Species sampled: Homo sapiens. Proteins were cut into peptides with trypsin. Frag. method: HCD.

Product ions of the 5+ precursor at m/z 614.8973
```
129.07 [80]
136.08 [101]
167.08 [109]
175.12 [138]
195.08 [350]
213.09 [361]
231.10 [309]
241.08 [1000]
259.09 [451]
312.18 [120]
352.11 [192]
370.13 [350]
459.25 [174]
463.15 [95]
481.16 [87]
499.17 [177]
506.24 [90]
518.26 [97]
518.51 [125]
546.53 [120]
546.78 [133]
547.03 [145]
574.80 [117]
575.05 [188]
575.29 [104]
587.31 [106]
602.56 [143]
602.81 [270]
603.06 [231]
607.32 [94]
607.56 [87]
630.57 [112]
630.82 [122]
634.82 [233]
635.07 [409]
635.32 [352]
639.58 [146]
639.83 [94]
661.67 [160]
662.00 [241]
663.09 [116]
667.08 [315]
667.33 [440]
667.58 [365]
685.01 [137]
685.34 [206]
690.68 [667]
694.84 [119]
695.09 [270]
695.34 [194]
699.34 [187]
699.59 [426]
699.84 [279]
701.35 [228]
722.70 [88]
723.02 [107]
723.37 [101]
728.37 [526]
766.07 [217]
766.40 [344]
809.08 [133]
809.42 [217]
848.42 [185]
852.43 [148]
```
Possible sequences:
#1 EEEEEELLSGKINRHEHYFNQFHR, probability 99%
Precursor mass error: +5.6 ppm; Matched intensity: 42%; Backbone bonds with an ion: 13 of 23; Observed mass: 3069.450 Da
Annotated peaks: immonium Y at 136.08; y1 at 175.12; a2 at 231.10; b2-H2O at 241.08; b2 at 259.09; y2 at 312.18; b3-H2O at 370.13; y3 at 459.25; b4-H2O at 499.17; y7 2+ at 506.24; y4 at 587.31; y15 3+ at 661.67; y15 3+ isotope at 662.00; y16 3+ at 690.68; y5 at 701.35; y17 3+ at 728.37; y18 3+ at 766.07; y18 3+ isotope at 766.40; y19 3+ at 809.08; y19 3+ isotope at 809.42; y6 at 848.42